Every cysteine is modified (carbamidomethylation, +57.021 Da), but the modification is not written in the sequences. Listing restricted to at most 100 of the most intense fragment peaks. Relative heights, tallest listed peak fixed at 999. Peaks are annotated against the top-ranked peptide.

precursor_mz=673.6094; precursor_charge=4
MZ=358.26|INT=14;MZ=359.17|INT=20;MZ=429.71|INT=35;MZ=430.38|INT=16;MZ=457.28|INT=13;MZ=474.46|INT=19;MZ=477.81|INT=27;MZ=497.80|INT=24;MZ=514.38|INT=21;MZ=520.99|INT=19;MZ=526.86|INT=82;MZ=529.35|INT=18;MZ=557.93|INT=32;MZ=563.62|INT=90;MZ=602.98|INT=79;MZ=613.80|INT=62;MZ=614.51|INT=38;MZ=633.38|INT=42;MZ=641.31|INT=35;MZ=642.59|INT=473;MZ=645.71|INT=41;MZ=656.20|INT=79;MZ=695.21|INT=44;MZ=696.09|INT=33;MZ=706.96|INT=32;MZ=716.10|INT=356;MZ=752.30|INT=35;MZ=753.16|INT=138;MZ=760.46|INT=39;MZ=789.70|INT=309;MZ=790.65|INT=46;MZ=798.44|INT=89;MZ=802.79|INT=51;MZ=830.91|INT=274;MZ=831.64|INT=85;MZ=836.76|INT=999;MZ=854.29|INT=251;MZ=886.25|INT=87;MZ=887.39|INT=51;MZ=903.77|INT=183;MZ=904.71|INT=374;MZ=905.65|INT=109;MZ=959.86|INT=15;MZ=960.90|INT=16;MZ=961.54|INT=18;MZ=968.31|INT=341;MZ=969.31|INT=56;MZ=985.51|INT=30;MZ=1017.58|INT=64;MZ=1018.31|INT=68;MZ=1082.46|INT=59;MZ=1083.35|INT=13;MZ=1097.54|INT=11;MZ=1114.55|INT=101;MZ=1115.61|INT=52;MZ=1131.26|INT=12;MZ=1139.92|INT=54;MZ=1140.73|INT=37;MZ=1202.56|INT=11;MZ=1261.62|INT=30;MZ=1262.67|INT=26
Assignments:
614.51 → y5
497.80 → y8++ +K(+8.01)PF
563.62 → y9++ +M
642.59 → y11++ +GT
716.10 → y12++ +F
789.70 → y13++ +F
526.86 → y13+++
854.29 → y14++ +E
903.77 → y15++ +V
968.31 → y16++ +E
1017.58 → y17++ +V
1139.92 → y19++ +DE
798.44 → y20+++ +N
836.76 → y21+++ +D
886.25 → b8
985.51 → b9 +V
1114.55 → b10 +E
1261.62 → b11 +F
706.96 → y12-H2O++
641.31 → b6-NH3
887.39 → b8 isotope
1115.61 → b10 isotope
1262.67 → b11 isotope
Candidate sequences:
1. AIDNDEVEVEFFGTMK(+8.01)PFILK(+8.01)PK(+8.01) (prob. 0.99)
Modified residues: a heavy SILAC label on K16, a heavy SILAC label on K21 and a heavy SILAC label on K23 | Chemical formula: C106[13C]18H191N21[15N]6O36S | Calculated mass: 2690.4092 Da | Cleavages seen: 13 of 22 | Measured neutral mass: 2690.408 Da

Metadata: The material is from Staphylococcus aureus subsp. aureus str. Newman. Cleavage enzyme: trypsin. Fragment m/z values are accurate only to about 0.5.